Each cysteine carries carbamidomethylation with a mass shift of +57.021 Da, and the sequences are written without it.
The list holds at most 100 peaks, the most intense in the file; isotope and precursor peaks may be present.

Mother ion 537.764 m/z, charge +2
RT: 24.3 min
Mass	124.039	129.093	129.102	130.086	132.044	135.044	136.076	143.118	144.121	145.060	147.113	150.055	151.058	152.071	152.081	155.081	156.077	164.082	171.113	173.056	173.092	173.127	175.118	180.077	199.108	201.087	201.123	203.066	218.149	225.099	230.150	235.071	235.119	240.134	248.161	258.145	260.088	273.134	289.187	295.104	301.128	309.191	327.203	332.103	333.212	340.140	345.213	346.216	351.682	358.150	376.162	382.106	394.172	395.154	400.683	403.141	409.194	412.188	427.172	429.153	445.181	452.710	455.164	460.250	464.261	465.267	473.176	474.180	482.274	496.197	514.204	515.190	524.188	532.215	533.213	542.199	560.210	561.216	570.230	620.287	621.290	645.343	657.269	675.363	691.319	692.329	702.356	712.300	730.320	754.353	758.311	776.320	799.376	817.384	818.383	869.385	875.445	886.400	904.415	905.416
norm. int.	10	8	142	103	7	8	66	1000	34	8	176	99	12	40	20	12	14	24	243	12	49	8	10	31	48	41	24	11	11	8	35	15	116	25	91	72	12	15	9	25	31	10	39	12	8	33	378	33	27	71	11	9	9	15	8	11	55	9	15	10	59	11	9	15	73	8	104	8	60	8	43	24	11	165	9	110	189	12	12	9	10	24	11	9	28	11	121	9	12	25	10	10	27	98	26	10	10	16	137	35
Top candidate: GLSN(+0.98)GYHPTK - 0.99
PTMs: deamidation on N4
Chemical formula: C47H71N13O16
Monoisotopic mass: 1073.5142 Da
Intensity explained: 72%
Cleavages seen: 7 of 9
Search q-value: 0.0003
Organism: Treponema denticola
Precursor neutral mass: 1073.513 Da
Residues the ladder does not order: G1-L2, G5-Y6
Marked peaks:
- a2, 143.118
- y3, 345.213
- b2, 171.113
- y1, 147.113
- y1-18, 129.102
- y8, 904.415
- y6, 702.356
- internal HP, 235.119
- internal N(+0.98)GYH, 473.176
- y1-17, 130.086
- y7, 817.384
- y2, 248.161
- y4-18, 464.261
- b3, 258.145
- internal GYH, 358.150
- imm. Y, 136.076
- y4, 482.274
- y7^2, 409.194
- internal PT, 199.108
- y3-18, 327.203
- y8 isotope, 905.416
- a3, 230.150
- a2 isotope, 144.121
- y3 isotope, 346.216
- internal YH, 301.128
- y7-18, 799.376
- y6^2, 351.682
- y7 isotope, 818.383
- b3-18, 240.134
- internal LS, 201.123
- y8-18, 886.400
- internal YH-28, 273.134
- internal SN(+0.98)G, 260.088
- b7, 730.320
- internal N(+0.98)G, 173.056
- internal SN(+0.98), 203.066
- y8^2, 452.710
- b7-18, 712.300
- y7-17^2, 400.683
- y4-18 isotope, 465.267
- internal N(+0.98)G-28, 145.060
- internal N(+0.98)GYH isotope, 474.180
- internal LS-28, 173.127

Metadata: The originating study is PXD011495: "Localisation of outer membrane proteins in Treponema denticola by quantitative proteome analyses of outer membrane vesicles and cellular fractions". The sample analysed here came from Treponema denticola ATCC 35405. Label-free proteomics of Treponema denticola outer membrane vesicles and cellular fractions to localise outer membrane proteins and lipoproteins. Whole cell samples are compared with other fractions across replicates. Recorded for this sample: strain: ATCC 35405. Cleavage enzyme: trypsin. Spectrometer: Q Exactive.